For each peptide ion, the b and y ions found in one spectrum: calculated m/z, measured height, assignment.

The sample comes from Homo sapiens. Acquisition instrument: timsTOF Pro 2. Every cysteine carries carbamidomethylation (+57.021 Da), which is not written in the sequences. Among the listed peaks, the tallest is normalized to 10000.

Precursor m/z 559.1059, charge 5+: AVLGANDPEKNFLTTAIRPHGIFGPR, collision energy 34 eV
Peak: 476.262 / 2798 = y4+,
Peak: 518.794 / 9521 = y9++,
Peak: 610.854 / 6191 = y11++,
Peak: 646.367 / 4761 = y6+,
Peak: 661.378 / 5239 = y12++,
Peak: 711.902 / 10000 = y13++,
Peak: 738.378 / 1488 = b8+,
Peak: 768.444 / 4761 = y14++,
Peak: 841.978 / 7681 = y15++,
Peak: 867.421 / 2856 = b9+,
Peak: 880.479 / 4285 = y8+,
Peak: 899.000 / 4404 = y16++,
Peak: 1027.568 / 6548 = y18++,
Peak: 1076.095 / 7144 = y19++

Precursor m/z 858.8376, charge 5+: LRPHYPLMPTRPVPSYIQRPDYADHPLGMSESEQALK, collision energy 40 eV
Peak: 260.197 / 3269 = y2+,
Peak: 338.187 / 350 = y6++,
Peak: 439.256 / 3347 = b7++,
Peak: 459.293 / 2179 = y4+,
Peak: 588.335 / 2490 = y5+,
Peak: 645.324 / 10000 = y12++,
Peak: 675.367 / 1790 = y6+,
Peak: 804.410 / 4475 = y7+,
Peak: 806.885 / 856 = y15++,
Peak: 888.417 / 2373 = y16++,
Peak: 891.442 / 4941 = y8+,
Peak: 994.457 / 3618 = y18++,
Peak: 1079.504 / 6421 = y10+,
Peak: 1192.588 / 1206 = y11+,
Peak: 1289.641 / 3035 = y12+,
Peak: 1366.653 / 1362 = y24++

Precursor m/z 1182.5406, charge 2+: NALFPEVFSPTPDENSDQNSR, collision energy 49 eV
Peak: 299.171 / 7856 = b3+,
Peak: 446.240 / 4285 = b4+,
Peak: 543.293 / 5713 = b5+,
Peak: 619.279 / 6001 = y5+,
Peak: 672.335 / 4929 = b6+,
Peak: 706.311 / 4358 = y6+,
Peak: 771.404 / 7427 = b7+,
Peak: 820.354 / 3142 = y7+,
Peak: 918.472 / 3000 = b8+,
Peak: 1005.504 / 6143 = b9+,
Peak: 1161.477 / 10000 = y10+,
Peak: 1359.577 / 3071 = y12+,
Peak: 1446.609 / 2786 = y13+,
Peak: 1593.678 / 4072 = y14+

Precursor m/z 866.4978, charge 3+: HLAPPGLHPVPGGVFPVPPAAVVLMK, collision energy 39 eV
Peak: 251.150 / 3042 = b2+,
Peak: 322.187 / 10000 = b3+,
Peak: 366.228 / 3179 = y7++,
Peak: 391.237 / 1705 = y3+,
Peak: 412.232 / 4839 = b8++,
Peak: 414.754 / 4285 = y8++,
Peak: 419.240 / 3547 = b4+,
Peak: 460.759 / 4978 = b9++,
Peak: 463.281 / 4746 = y9++,
Peak: 490.306 / 3779 = y4+,
Peak: 510.293 / 4377 = b10++,
Peak: 558.819 / 4194 = b11++,
Peak: 561.341 / 4839 = y11++,
Peak: 573.314 / 2258 = b6+,
Peak: 587.330 / 5205 = b12++,
Peak: 615.841 / 5391 = b13++,
Peak: 634.875 / 4563 = y12++,
Peak: 660.411 / 4792 = y6+,
Peak: 665.375 / 3547 = b14++,
Peak: 686.398 / 5762 = b7+,
Peak: 731.448 / 5254 = y7+,
Peak: 738.909 / 5347 = b15++,
Peak: 787.436 / 6499 = b16++,
Peak: 789.957 / 6128 = y16++,
Peak: 823.457 / 2028 = b8+,
Peak: 828.501 / 1106 = y8+,
Peak: 836.970 / 3547 = b17++,
Peak: 839.492 / 3457 = y17++,
Peak: 885.496 / 2810 = b18++,
Peak: 888.018 / 2120 = y18++,
Peak: 925.554 / 3826 = y9+,
Peak: 1019.578 / 2396 = b10+,
Peak: 1024.622 / 2949 = y10+,
Peak: 1090.127 / 3826 = y22++,
Peak: 1104.128 / 3962 = b23++,
Peak: 1121.675 / 4932 = y11+,
Peak: 1138.653 / 3872 = y23++,
Peak: 1160.670 / 2258 = b24++,
Peak: 1174.172 / 3179 = y24++,
Peak: 1230.674 / 6357 = b13+,
Peak: 1230.714 / 2627 = y25++,
Peak: 1268.744 / 2720 = y12+,
Peak: 1329.743 / 3457 = b14+,
Peak: 1476.811 / 461 = b15+,
Peak: 1578.908 / 2489 = y16+

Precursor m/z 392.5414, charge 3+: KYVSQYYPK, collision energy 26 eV
Peak: 244.166 / 4438 = y2+,
Peak: 292.166 / 4065 = b2+,
Peak: 391.234 / 10000 = b3+,
Peak: 407.229 / 3369 = y3+,
Peak: 478.266 / 5347 = b4+,
Peak: 524.261 / 2781 = y8++,
Peak: 570.292 / 4011 = y4+,
Peak: 606.325 / 3477 = b5+,
Peak: 698.351 / 3208 = y5+,
Peak: 769.388 / 2246 = b6+

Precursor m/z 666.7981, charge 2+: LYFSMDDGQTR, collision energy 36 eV
Peak: 276.167 / 4119 = y2+,
Peak: 277.155 / 3184 = b2+,
Peak: 404.225 / 1385 = y3+,
Peak: 424.223 / 2698 = b3+,
Peak: 461.247 / 2996 = y4+,
Peak: 511.255 / 1536 = b4+,
Peak: 576.274 / 7339 = y5+,
Peak: 691.301 / 7754 = y6+,
Peak: 757.323 / 861 = b6+,
Peak: 822.341 / 10000 = y7+,
Peak: 909.373 / 4458 = y8+,
Peak: 1056.442 / 9214 = y9+,
Peak: 1057.430 / 5020 = b9+,
Peak: 1219.505 / 2959 = y10+